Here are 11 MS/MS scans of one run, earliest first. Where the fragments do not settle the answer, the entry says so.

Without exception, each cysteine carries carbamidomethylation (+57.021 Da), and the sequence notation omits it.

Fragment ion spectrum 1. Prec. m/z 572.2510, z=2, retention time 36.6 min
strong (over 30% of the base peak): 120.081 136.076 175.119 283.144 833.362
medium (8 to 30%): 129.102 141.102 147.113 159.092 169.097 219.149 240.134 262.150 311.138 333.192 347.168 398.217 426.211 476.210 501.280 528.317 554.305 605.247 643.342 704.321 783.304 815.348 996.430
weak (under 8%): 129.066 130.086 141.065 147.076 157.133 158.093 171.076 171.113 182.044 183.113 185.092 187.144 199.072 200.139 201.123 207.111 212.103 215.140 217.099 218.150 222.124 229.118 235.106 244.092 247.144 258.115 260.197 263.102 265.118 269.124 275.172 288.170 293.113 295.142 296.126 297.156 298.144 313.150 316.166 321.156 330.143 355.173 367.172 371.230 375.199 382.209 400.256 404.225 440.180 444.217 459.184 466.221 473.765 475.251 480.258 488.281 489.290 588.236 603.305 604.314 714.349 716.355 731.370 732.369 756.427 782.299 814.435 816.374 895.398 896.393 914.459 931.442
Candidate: FYEVEEGDR
Match confidence: very high, 99%
Error: -0.5 ppm | Share of listed intensity explained: 51% | Protein's organism: Cupriavidus metallidurans
Peak annotations:
| m/z | ion |
|---|---|
| 175.119 | y1 |
| 347.168 | y3 |
| 476.210 | y4 |
| 605.247 | y5 |
| 704.321 | y6 |
| 833.362 | y7 |
| 996.430 | y8 |
| 311.138 | b2 |
| 440.180 | b3 |
| 158.093 | y1-NH3 |
| 330.143 | y3-NH3 |
| 459.184 | y4-NH3 |
| 815.348 | y7-H2O |
| 283.144 | a2 |
| 201.123 | internal-EV-CO |
| 229.118 | internal-EV |
| 265.118 | internal-YE-CO |
| 293.113 | internal-YE |
| 120.081 | immonium F |
| 136.076 | immonium Y |
Probable co-eluting peptide: FDM(+15.99)QDLAER, charge 2, m/z 570.75; its peaks: b2 263.102, y3 375.199, y4 488.281, y5 603.305, y6 731.370

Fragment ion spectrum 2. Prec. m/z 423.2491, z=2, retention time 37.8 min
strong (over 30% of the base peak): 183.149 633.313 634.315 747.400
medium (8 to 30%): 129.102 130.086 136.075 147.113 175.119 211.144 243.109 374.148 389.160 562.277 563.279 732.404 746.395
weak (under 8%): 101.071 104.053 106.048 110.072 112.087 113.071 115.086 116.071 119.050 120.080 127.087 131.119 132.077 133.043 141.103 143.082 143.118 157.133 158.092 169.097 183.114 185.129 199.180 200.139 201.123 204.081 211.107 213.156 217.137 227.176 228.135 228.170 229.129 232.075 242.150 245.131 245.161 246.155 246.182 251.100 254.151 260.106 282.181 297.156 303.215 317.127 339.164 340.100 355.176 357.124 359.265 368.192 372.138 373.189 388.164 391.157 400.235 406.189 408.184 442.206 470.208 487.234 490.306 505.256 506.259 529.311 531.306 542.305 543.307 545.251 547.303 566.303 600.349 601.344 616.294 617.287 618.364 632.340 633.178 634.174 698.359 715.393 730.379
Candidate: LNQMLVK
Match confidence: high, 90%
Error: -0.5 ppm | Share of listed intensity explained: 14% | Protein's organism: Cupriavidus metallidurans
Peak annotations:
| m/z | ion |
|---|---|
| 147.113 | y1 |
| 246.182 | y2 |
| 359.265 | y3 |
| 490.306 | y4 |
| 618.364 | y5 |
| 732.404 | y6 |
| 228.135 | b2 |
| 487.234 | b4 |
| 129.102 | y1-H2O |
| 130.086 | y1-NH3 |
| 228.170 | y2-H2O |
| 211.107 | b2-NH3 |
| 339.164 | b3-NH3 |
| 470.208 | b4-NH3 |
| 200.139 | a2 |
| 101.071 | immonium Q |
| 104.053 | immonium M |

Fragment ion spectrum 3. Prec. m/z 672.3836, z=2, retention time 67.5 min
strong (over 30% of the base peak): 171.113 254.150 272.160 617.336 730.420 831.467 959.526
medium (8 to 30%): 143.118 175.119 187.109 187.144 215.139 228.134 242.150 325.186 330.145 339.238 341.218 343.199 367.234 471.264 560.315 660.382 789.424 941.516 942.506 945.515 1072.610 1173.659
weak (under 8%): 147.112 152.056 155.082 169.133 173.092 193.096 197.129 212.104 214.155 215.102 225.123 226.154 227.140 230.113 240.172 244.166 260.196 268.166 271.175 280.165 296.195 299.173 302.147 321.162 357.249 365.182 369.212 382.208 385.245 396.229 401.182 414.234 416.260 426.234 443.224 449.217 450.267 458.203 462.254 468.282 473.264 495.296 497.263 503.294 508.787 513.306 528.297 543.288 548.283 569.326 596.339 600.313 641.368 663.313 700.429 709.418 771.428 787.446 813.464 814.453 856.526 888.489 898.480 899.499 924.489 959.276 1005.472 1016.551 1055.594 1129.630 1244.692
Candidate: VATLQTLGGSGALR
Match confidence: very high, 99%
Error: -3.1 ppm | Share of listed intensity explained: 75% | Protein's organism: Cupriavidus metallidurans
Peak annotations:
| m/z | ion |
|---|---|
| 175.119 | y1 |
| 416.260 | y4 |
| 503.294 | y5 |
| 560.315 | y6 |
| 617.336 | y7 |
| 730.420 | y8 |
| 831.467 | y9 |
| 959.526 | y10 |
| 1072.610 | y11 |
| 1173.659 | y12 |
| 1244.692 | y13 |
| 171.113 | b2 |
| 272.160 | b3 |
| 385.245 | b4 |
| 513.306 | b5 |
| 271.175 | y2-NH3 |
| 543.288 | y6-NH3 |
| 600.313 | y7-NH3 |
| 813.464 | y9-H2O |
| 941.516 | y10-H2O |
| 942.506 | y10-NH3 |
| 471.264 | y10-H2O²⁺ |
| 528.297 | y11-NH3²⁺ |
| 254.150 | b3-H2O |
| 367.234 | b4-H2O |
| 495.296 | b5-H2O |
| 596.339 | b6-H2O |
| 709.418 | b7-H2O |
| 143.118 | a2 |
| 244.166 | a3 |
| 357.249 | a4 |
| 155.082 | internal-AT-H2O |
| 173.092 | internal-AT |
| 187.144 | internal-TL-CO |
| 197.129 | internal-TL-H2O |
| 212.104 | internal-QT-H2O |
| 214.155 | internal-LQ-CO |
| 215.139 | internal-TL |
| 228.134 | internal-LGG |
| 230.113 | internal-QT |
| 242.150 | internal-LQ |
| 325.186 | internal-TLQ-H2O |
| 343.199 | internal-TLQ |
| 414.234 | internal-ATLQ |

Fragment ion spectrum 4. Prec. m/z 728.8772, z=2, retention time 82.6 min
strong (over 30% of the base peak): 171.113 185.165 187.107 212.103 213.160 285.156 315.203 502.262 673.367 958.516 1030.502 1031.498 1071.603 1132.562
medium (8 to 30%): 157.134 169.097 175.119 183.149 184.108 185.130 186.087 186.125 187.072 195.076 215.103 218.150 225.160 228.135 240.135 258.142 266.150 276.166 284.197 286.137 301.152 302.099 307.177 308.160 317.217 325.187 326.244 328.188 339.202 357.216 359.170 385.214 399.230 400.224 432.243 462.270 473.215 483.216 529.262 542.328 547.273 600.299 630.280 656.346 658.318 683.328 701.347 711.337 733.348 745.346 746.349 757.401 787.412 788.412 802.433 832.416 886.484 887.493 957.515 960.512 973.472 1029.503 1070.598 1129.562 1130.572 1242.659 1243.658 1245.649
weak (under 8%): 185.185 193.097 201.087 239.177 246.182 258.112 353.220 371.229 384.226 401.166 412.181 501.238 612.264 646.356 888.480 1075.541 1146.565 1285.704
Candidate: NPIGGSVVWDDAVK
Match confidence: high, 90%
Error: +2.8 ppm | Share of listed intensity explained: 14% | Protein's organism: Cupriavidus metallidurans
Peak annotations:
| m/z | ion |
|---|---|
| 246.182 | y2 |
| 317.217 | y3 |
| 432.243 | y4 |
| 547.273 | y5 |
| 733.348 | y6 |
| 832.416 | y7 |
| 1075.541 | y10 |
| 1132.562 | y11 |
| 1245.649 | y12 |
| 212.103 | b2 |
| 325.187 | b3 |
| 529.262 | y5-H2O |
| 195.076 | b2-NH3 |
| 307.177 | b3-H2O |
| 308.160 | b3-NH3 |
| 184.108 | a2 |

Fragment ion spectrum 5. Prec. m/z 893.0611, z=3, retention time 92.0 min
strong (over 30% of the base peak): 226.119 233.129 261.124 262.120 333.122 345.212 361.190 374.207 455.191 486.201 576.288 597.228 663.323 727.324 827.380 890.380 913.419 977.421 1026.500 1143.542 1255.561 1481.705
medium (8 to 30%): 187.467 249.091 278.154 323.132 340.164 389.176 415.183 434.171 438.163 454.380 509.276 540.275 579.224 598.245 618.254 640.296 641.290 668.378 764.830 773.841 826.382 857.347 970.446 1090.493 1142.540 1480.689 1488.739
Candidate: YTM(+15.99)GQPYIYPQNDLSYSGNFM(+15.99)R
Match confidence: high, 90%
Error: -0.4 ppm | Share of listed intensity explained: 37% | Protein's organism: Cupriavidus metallidurans
Peak annotations:
| m/z | ion |
|---|---|
| 640.296 | y5 |
| 727.324 | y6 |
| 890.380 | y7 |
| 977.421 | y8 |
| 1090.493 | y9 |
| 597.228 | b5 |
| 857.347 | b7 |
| 970.446 | b8 |
| 576.288 | y5-CH4SO |
| 663.323 | y6-CH4SO |
| 826.382 | y7-CH4SO |
| 913.419 | y8-CH4SO |
| 1026.500 | y9-CH4SO |
| 1480.689 | y13-CH4SO |
| 579.224 | b5-H2O |
| 1481.705 | y13-CH4SO isotope |

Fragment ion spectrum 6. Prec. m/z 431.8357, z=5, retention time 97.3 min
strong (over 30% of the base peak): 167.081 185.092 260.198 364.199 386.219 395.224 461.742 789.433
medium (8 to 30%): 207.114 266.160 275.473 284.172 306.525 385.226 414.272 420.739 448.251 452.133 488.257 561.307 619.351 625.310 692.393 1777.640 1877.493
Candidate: M(+15.99)LNIHPSLLPSFPGLHTHK
Match confidence: high, 90%
Error: +0.6 ppm | Share of listed intensity explained: 57% | Protein's organism: Cupriavidus metallidurans
Peak annotations:
| m/z | ion |
|---|---|
| 284.172 | y2 |
| 385.226 | y3 |
| 692.393 | y6 |
| 789.433 | y7 |
| 395.224 | y7²⁺ |
| 488.257 | b4 |
| 625.310 | b5 |
| 461.742 | b8²⁺ |
| 266.160 | y2-H2O |
| 386.219 | y7-H2O²⁺ |
| 167.081 | internal-PS-H2O |
| 185.092 | internal-PS |

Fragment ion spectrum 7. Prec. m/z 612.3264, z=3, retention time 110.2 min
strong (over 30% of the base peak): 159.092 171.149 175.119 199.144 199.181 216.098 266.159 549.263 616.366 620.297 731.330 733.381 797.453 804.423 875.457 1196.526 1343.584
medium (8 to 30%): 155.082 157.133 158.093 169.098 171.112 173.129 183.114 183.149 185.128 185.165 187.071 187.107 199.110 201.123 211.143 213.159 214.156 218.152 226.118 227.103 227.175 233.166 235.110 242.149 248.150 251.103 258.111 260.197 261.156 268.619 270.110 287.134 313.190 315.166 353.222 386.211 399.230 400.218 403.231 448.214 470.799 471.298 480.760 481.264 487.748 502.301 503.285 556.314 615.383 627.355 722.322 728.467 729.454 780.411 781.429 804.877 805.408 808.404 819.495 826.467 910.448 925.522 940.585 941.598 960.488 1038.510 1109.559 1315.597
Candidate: VVSQALQAYAALATSADR
Match confidence: very high, 99%
Error: -0.6 ppm | Share of listed intensity explained: 32% | Protein's organism: Cupriavidus metallidurans
Peak annotations:
| m/z | ion |
|---|---|
| 175.119 | y1 |
| 448.214 | y4 |
| 549.263 | y5 |
| 620.297 | y6 |
| 733.381 | y7 |
| 804.423 | y8 |
| 875.457 | y9 |
| 1038.510 | y10 |
| 1109.559 | y11 |
| 199.144 | b2 |
| 797.453 | b8 |
| 158.093 | y1-NH3 |
| 216.098 | y4-NH3²⁺ |
| 171.149 | a2 |
| 287.134 | internal-SQA |
| 315.166 | internal-VSQ |
| 400.218 | internal-SQAL |
Probable co-eluting peptide: HKPEFTPHVDTGDFIIIVNAAK, charge 4, m/z 613.08; its peaks: y2 218.152, b2 266.159, y4 403.231, y5 502.301, y6 615.383, y7 728.467

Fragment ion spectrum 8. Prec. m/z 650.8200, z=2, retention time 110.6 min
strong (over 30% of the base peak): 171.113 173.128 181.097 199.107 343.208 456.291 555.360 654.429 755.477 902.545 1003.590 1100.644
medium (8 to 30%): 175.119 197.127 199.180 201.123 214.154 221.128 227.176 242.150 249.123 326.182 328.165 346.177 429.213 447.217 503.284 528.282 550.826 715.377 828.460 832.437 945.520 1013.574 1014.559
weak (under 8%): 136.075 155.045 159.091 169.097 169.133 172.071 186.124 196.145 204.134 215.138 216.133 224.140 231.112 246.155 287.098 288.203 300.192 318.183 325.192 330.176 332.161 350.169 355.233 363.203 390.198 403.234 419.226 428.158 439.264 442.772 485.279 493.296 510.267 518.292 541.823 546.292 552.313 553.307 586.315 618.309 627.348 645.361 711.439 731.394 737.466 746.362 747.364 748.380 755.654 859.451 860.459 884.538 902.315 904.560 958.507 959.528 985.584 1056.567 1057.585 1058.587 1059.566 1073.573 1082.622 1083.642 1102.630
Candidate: GNDWLYTYLR
Match confidence: high, 90%
Error: +0.5 ppm | Share of listed intensity explained: 6% | Protein's organism: Cupriavidus metallidurans
Peak annotations:
| m/z | ion |
|---|---|
| 175.119 | y1 |
| 288.203 | y2 |
| 552.313 | y4 |
| 715.377 | y5 |
| 828.460 | y6 |
| 172.071 | b2 |
| 287.098 | b3 |
| 155.045 | b2-NH3 |
| 136.075 | immonium Y |
| 159.091 | immonium W |

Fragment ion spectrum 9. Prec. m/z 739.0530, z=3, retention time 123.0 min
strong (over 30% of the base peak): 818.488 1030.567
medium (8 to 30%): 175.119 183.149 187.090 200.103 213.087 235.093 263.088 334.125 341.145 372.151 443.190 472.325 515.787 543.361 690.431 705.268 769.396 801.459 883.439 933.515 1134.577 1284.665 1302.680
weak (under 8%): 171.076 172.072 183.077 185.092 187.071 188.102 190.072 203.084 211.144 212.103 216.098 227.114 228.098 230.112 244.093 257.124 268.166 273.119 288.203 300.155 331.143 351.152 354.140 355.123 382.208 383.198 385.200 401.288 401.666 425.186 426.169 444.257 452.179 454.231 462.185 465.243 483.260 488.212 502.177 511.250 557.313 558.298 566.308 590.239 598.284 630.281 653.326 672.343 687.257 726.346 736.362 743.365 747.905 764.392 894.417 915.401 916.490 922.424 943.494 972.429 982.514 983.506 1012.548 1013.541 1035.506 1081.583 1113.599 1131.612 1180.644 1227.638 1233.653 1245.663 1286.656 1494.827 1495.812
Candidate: ADLADALDHLVVVNPNNPTAR
Match confidence: very high, 99%
Error: -1.0 ppm | Share of listed intensity explained: 16% | Protein's organism: Cupriavidus metallidurans
Peak annotations:
| m/z | ion |
|---|---|
| 175.119 | y1 |
| 444.257 | y4 |
| 558.298 | y5 |
| 672.343 | y6 |
| 769.396 | y7 |
| 385.200 | y7²⁺ |
| 883.439 | y8 |
| 982.514 | y9 |
| 1081.583 | y10 |
| 1180.644 | y11 |
| 187.071 | b2 |
| 300.155 | b3 |
| 922.424 | b9 |
| 1035.506 | b10 |
| 1134.577 | b11 |
| 1233.653 | b12 |
Probable co-eluting peptide: MMAQGADPIGNTPDQFAALIR, charge 3, m/z 739.70; its peaks: b2 263.088, y2 288.203, b3 334.125, y3 401.288, b4 462.185, y4 472.325, y5 543.361, b6 590.239, y6 690.431, b7 705.268, y7 818.488, b9 915.401, y8 933.515, b10 972.429, y9 1030.567, y10 1131.612, y11 1245.663, y12 1302.680

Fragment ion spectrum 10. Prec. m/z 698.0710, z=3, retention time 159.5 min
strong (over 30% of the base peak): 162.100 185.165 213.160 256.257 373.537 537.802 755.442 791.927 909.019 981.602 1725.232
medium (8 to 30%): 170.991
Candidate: LVTPVM(+15.99)FGLHLLPQILER
Match confidence: low, 60%
Peak annotations:
| m/z | ion |
|---|---|
| 755.442 | y6 |
| 981.602 | y8 |
| 791.927 | y13²⁺ |
| 213.160 | b2 |
| 185.165 | a2 |

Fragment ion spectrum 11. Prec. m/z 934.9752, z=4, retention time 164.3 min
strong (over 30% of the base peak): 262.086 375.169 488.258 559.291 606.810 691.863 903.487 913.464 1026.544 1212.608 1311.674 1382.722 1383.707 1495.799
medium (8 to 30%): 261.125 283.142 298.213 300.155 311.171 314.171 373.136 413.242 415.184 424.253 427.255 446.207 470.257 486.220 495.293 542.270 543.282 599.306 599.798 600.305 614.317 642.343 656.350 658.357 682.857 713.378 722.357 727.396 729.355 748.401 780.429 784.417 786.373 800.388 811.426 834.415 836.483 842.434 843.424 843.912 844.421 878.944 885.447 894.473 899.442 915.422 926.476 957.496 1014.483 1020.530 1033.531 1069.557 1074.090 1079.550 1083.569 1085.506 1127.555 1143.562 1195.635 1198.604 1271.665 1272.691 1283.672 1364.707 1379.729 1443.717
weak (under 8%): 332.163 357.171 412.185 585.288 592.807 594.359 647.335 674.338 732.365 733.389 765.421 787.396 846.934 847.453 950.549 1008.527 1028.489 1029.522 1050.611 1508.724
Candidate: ADLDAPAGDATLPNPHDLLDSALAACTTLTLQIYAK
Match confidence: low, 60%
Peak annotations:
| m/z | ion |
|---|---|
| 836.483 | y7 |
| 1050.611 | y9 |
| 1311.674 | y11 |
| 656.350 | y11²⁺ |
| 1382.722 | y12 |
| 691.863 | y12²⁺ |
| 727.396 | y13²⁺ |
| 300.155 | b3 |
| 415.184 | b4 |
| 486.220 | b5 |
| 647.335 | y11-H2O²⁺ |
| 1364.707 | y12-H2O |
| 682.857 | y12-H2O²⁺ |

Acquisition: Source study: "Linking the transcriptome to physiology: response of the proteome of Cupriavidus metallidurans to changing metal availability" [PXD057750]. Sample species: Cupriavidus metallidurans CH34. Sample conditions: medium: Tris-buffered mineral salt medium with sodium gluconate. The digest was prepared with trypsin. Fragmentation by HCD; spectra measured on Orbitrap Exploris 480.